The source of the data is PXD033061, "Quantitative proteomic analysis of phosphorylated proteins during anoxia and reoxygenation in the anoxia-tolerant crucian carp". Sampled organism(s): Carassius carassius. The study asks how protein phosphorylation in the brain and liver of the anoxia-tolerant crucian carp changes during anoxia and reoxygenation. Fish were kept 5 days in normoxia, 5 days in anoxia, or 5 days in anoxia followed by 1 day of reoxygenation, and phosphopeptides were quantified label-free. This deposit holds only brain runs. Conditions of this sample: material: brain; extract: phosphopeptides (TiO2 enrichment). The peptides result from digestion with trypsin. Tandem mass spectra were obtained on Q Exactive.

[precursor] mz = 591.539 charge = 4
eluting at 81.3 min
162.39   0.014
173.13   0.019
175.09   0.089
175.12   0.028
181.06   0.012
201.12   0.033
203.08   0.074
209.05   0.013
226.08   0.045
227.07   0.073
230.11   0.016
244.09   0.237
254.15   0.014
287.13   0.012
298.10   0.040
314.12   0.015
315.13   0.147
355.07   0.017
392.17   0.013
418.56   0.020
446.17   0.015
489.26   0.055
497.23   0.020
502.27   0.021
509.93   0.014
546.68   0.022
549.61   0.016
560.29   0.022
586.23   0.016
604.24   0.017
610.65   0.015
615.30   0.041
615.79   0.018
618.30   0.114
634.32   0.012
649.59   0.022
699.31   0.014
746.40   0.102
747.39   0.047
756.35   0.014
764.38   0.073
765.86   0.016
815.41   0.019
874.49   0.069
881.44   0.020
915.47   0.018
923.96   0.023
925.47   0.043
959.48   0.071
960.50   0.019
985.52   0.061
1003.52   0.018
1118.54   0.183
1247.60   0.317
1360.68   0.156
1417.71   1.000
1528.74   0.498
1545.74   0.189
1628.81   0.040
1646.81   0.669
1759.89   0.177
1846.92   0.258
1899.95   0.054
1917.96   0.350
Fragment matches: y1 +R = 175.12; y3 +QW = 489.26; y4 +E = 618.30; y5 +K = 746.40; y6 +K = 874.49; y7 +E = 1003.52; y7²⁺ = 502.27; y8 +D = 1118.54; y9 +E = 1247.60; y10 +I = 1360.68; y11 +G = 1417.71; y12 +Q = 1545.74; y13 +T = 1646.81; y13³⁺ = 549.61; y14 +L = 1759.89; y15 +S = 1846.92; y15²⁺ = 923.96; y16 +A = 1917.96; y16²⁺ = 959.48; b2 +DQ = 244.09; b3 +A = 315.13; b4 +M = 446.17; b6 +AS = 604.24; y7-H2O = 985.52; y9-H2O²⁺ = 615.30; y9-NH3²⁺ = 615.79; y12-NH3 = 1528.74; y12-H2O²⁺ = 764.38; y13-H2O = 1628.81; y16-H2O = 1899.95; b2-H2O = 226.08; b2-NH3 = 227.07; b3-NH3 = 298.10; b6-H2O = 586.23; b7-H2O = 699.31; a3 = 287.13; SL-CO internal = 173.13; AM-CO internal = 175.09; SL internal = 201.12; AM internal = 203.08; TQ internal = 230.11
Interpretation: DQAMASLTQGIEDEKKEQWR (prob. 99%)
Formula: C99H159N29O36S | Calculated mass: 2362.1223 Da | Share of listed intensity explained: 93% | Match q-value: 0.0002 | Source protein: ATP synthase subunit b (LOC113107600, A0A6P6PX42) | Order not fixed by the main ion series: D1-Q2, Q18-W19